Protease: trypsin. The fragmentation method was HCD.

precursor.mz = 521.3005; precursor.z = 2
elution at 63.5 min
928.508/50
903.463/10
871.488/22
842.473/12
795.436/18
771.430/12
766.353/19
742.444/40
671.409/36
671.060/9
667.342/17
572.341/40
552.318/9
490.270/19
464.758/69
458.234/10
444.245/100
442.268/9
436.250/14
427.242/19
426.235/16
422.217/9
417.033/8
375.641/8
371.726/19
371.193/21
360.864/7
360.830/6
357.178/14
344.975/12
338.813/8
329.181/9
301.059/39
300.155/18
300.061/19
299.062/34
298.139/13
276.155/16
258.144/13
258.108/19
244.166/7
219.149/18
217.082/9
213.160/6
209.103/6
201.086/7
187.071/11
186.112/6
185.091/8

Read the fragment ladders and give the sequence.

Since the precursor at m/z 521.3005 has charge 2+, its neutral mass is 1040.586 Da.

Reading from the C-terminal end, the y series starts at water plus a proton (19.018):
y2 276.155: +257.137 = possibly E + K, or R + T (order not shown)
y4 444.245: +168.090 = possibly A + P (order not shown)
y5 572.341: +128.096 = K
y6 671.409: +99.068 = V
y7 742.444: +71.035 = A
y8 871.488: +129.044 = E
y9 928.508: +57.020 = G
Intact peptide (MH+) less the final y ion: 113.09 = L/I

b-ion ladder, read starting at the N-terminus, from a single proton (1.007):
b ion 300.155: +299.148 = possibly L/I + W (order not shown)
b ion 371.193: +71.038 = A

What the steps support is LGEAVK[168.090 Da][257.137 Da]; they leave the rest open. I and L are not distinguished.

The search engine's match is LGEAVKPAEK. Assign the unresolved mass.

168.090 = PA (calculated 168.090)
257.137 = EK (calculated 257.138)
Peptide mass: 1040.587 Da (calculated).

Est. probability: 99%
Peak labels: 187.07: internal GE | 201.09: internal EA | 258.11: internal GEA | 258.14: y2-H2O | 276.16: y2 | 298.14: internal PAE | 300.16: b3 | 329.18: y3-H2O | 357.18: internal GEAV | 371.19: b4 | 371.73: y7 2+ | 426.24: y4-H2O | 427.24: y8-H2O 2+ | 436.25: y8 2+ | 444.25: y4 | 464.76: y9 2+ | 572.34: y5 | 671.41: y6 | 742.44: y7 | 871.49: y8 | 928.51: y9